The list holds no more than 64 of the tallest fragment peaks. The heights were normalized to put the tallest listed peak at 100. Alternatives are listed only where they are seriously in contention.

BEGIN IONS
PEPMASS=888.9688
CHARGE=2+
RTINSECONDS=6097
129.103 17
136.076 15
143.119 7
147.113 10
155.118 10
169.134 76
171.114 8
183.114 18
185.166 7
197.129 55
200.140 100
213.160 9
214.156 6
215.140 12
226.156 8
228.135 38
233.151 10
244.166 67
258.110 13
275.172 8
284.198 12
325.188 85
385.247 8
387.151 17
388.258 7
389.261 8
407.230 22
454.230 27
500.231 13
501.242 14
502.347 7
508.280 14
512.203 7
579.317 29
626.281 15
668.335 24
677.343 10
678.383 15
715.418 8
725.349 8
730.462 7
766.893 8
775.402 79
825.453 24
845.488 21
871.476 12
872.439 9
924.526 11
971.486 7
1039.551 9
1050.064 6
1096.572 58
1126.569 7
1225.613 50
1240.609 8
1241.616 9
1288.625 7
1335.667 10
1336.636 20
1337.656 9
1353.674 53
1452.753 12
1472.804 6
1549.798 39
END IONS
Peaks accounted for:
129.103,y1-H2O
136.076,imm Y
143.119,int. VA-CO
147.113,y1
169.134,int. PV-CO
171.114,int. VA
197.129,int. PV
200.140,a2
226.156,y2-H2O
228.135,b2
244.166,y2
258.110,int. QE
325.188,b3
407.230,y3
454.230,int. PVQE
508.280,y4
579.317,y5
626.281,int. PVQEGD
668.335,y12-H2O²⁺
677.343,y12²⁺
678.383,y6
766.893,y14-NH3²⁺
775.402,y14²⁺
825.453,y7
924.526,y8
1039.551,y9
1096.572,y10
1225.613,y11
1335.667,y12-H2O
1336.636,y12-NH3
1353.674,y12
1452.753,y13
1549.798,y14
Plausible peptides:
* NLPVQEGDVFVATYPK, 99%
Modifications: none
Formula: C82H125N19O25
Error: +7.7 ppm
Backbone bonds with an ion: 14 of 15

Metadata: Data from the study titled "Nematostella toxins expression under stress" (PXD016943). The sample material stems from Nematostella vectensis. The digesting enzyme was trypsin. Mass spectrometer Q Exactive, fragmentation HCD.